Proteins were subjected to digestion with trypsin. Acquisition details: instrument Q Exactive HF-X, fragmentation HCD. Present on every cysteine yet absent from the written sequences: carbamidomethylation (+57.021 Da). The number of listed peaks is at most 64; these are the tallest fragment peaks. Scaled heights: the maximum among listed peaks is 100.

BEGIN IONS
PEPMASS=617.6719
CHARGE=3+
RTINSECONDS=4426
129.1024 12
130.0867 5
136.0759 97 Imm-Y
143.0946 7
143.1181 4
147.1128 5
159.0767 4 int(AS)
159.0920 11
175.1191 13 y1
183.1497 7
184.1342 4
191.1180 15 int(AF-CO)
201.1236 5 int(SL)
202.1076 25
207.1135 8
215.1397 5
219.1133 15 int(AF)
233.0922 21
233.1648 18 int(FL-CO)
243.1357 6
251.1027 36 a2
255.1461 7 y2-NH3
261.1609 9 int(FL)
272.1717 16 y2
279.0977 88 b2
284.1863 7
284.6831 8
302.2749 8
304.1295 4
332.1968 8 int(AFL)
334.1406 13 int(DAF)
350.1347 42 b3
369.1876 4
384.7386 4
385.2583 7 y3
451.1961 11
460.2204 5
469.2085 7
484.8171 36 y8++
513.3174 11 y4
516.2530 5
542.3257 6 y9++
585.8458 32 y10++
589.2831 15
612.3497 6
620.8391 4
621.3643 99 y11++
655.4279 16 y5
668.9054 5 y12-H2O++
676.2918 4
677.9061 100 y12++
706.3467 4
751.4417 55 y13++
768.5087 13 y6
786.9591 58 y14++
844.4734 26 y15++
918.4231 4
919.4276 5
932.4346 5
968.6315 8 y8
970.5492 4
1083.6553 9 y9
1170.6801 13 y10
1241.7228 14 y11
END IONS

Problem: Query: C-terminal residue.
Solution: Arginine, written R.

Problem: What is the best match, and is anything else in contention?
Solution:
1. YDAFLASDSLIK[Methyl]QIPR (secure)